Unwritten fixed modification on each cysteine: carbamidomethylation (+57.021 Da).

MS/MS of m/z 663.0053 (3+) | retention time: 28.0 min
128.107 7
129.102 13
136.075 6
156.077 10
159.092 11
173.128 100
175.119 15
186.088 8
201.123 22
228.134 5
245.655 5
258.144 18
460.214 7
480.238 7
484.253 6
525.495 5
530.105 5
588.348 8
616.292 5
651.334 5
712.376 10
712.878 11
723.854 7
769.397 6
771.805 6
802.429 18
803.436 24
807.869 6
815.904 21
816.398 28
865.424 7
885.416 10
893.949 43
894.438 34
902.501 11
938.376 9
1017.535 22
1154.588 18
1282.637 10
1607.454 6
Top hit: SIGVGQYQHDVSQTQLAR, 99%
Modifications: none
Theoretical neutral mass: 1985.9919 Da
Precursor error: +1.1 ppm
Explained intensity: 65%
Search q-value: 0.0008
Protein's organism: Escherichia coli
Neutral mass: 1985.994 Da
Residues whose order the peaks leave open: S1-I2, G5-Y7, S12-Q13, T14-A17
Annotated peaks:
128.107 7 ?
129.102 13 ?
136.075 6 imm Y
156.077 10 ?
159.092 11 ?
173.128 100 a2
175.119 15 y1
186.088 8 int(GQ)
201.123 22 b2
228.134 5 ?
245.655 5 ?
258.144 18 b3
460.214 7 ?
480.238 7 ?
484.253 6 ?
525.495 5 ?
530.105 5 ?
588.348 8 y5
616.292 5 ?
651.334 5 ?
712.376 10 ?
712.878 11 ?
723.854 7 ?
769.397 6 ?
771.805 6 ?
802.429 18 ?
803.436 24 y7
807.869 6 ?
815.904 21 y14(2+)
816.398 28 b8-17
865.424 7 y15(2+)
885.416 10 y16-17(2+)
893.949 43 y16(2+)
894.438 34 ?
902.501 11 y8
938.376 9 ?
1017.535 22 y9
1154.588 18 y10
1282.637 10 y11
1607.454 6 ?

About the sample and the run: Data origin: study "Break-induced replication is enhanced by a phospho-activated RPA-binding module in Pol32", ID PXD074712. Species listed for the study: Escherichia coli and Saccharomyces cerevisiae. Protein digestion was performed with trypsin. The spectra come from Orbitrap Exploris 480, and fragmentation was by HCD.